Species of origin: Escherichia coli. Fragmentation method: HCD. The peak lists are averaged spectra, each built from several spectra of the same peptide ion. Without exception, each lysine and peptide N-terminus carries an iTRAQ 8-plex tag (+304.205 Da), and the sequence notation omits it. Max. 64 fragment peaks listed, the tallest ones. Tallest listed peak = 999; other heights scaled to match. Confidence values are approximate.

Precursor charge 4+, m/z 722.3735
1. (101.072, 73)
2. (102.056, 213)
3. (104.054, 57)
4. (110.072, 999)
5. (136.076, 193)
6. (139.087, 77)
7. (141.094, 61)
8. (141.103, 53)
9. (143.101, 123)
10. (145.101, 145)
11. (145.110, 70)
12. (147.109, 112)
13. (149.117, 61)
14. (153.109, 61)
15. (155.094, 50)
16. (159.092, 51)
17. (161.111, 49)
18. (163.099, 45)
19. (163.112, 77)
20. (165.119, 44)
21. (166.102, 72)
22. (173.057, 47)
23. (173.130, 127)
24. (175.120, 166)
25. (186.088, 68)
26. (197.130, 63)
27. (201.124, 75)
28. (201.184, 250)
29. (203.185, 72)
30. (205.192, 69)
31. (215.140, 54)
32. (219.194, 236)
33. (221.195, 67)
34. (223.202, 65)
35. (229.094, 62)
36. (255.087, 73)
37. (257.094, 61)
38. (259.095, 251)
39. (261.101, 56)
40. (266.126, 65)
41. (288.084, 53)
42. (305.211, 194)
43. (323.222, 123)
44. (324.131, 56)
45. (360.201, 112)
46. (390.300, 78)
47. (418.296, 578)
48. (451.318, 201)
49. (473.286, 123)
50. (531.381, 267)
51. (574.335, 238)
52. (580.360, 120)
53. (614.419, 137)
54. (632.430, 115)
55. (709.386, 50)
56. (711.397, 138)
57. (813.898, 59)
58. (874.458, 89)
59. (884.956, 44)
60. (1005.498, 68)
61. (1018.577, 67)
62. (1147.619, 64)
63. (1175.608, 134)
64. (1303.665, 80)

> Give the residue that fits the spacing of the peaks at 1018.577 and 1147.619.
The gap equals 129.042 and corresponds to glutamate (E), which has a residue mass of 129.043.

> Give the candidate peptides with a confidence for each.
{"IITVDGDEIGEHQGLMYHTLGQR": 0.99}

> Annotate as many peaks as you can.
[(175.120, "y1"), (360.201, "y3"), (473.286, "y4"), (574.335, "y5"), (711.397, "y6"), (874.458, "y7"), (1005.498, "y8"), (1175.608, "y10"), (1303.665, "y11"), (813.898, "y14++"), (418.296, "b1"), (531.381, "b2"), (632.430, "b3"), (1018.577, "b7"), (1147.619, "b8"), (884.956, "b14++"), (614.419, "b3-H2O"), (390.300, "a1"), (173.057, "int DG"), (173.130, "int TV-CO"), (186.088, "int QG"), (197.130, "int IT-H2O"), (201.124, "int TV"), (215.140, "int IT"), (266.126, "int HQ"), (288.084, "int DGD"), (324.131, "int GEH"), (101.072, "imm(Q)"), (102.056, "imm(E)"), (104.054, "imm(M)"), (110.072, "imm(H)"), (136.076, "imm(Y)"), (305.211, "whole tag")]

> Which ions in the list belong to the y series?
y1, y3, y4, y5, y6, y7, y8, y10, y11 and y14.

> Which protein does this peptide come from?
tRNA-specific 2-thiouridylase MnmA (mnmA, P25745), residues 221 to 243.